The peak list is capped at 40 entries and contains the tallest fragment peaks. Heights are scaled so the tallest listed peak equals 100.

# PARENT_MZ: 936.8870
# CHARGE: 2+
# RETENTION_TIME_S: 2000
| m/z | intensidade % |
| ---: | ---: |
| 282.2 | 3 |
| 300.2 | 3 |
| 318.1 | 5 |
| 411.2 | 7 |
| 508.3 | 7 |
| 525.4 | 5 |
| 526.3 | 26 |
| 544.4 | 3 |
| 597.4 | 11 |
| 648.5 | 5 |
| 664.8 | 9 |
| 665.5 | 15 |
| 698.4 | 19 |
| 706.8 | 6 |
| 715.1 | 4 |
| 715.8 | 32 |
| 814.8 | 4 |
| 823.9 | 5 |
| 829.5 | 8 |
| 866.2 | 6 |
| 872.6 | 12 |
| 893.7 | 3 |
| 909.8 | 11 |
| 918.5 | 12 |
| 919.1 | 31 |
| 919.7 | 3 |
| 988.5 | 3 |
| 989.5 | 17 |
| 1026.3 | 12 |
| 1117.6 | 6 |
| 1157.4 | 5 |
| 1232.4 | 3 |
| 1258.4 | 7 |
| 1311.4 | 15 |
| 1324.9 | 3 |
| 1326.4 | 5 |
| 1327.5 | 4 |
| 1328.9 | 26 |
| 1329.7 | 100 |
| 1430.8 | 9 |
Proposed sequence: EPSETPDQC[+57.0215]MTADETR[+6.0201]
Reliability: secure, 99%
Modifications: carbamidomethylation on C9 and a heavy SILAC label on R16 | Calculated monoisotopic mass: 1871.7609 Da | Source protein: CD44 antigen (Cd44, P15379) | Residues: 752-767 | Taxon: Mus musculus | Precursor neutral mass: 1871.759 Da | Residues the ladder does not order: S3-E4, P6-D7, A12-E14, T15-R16
Assignments: y2+ at 282.2, y4-H2O+ at 508.3, y4+ or b5-H2O+ at 526.3, b5+ at 544.4, y5+ at 597.4, y11++ at 665.5, y6+ at 698.4, y12++ at 715.8, y14++ at 823.9, y7+ at 829.5, y15++ at 872.6, y8+ at 989.5, y9+ at 1117.6, b10-H2O+ at 1157.4, y11+ at 1329.7, y12+ at 1430.8

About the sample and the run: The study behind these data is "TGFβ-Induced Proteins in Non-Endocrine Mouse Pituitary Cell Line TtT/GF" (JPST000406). Species of origin: Mus musculus. Conditions of this sample: strain: TtT/GF; material: cultured cells; silac mix: vehicle (light) and SB431542 TGFβ receptor I inhibitor (heavy); fraction: fraction 1. Digestion of the proteins employed trypsin. Instrument = LTQ Orbitrap. Expect fragment mass errors of up to 0.5 m/z.